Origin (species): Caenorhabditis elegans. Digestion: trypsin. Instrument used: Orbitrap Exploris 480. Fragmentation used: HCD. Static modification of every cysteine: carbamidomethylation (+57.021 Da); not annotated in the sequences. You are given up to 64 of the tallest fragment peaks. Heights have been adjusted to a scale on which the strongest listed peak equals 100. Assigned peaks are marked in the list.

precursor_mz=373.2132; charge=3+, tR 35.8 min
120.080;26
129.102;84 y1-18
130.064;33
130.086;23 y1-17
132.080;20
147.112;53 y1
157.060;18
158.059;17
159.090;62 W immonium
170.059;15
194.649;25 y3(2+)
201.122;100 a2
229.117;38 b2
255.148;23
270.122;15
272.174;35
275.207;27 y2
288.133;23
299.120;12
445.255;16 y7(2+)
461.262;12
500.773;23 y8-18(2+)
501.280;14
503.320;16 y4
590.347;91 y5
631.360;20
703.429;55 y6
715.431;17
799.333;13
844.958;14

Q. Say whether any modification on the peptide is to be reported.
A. Nope.

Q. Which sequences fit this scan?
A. VEWLSDLKK
Assignment confidence: 99%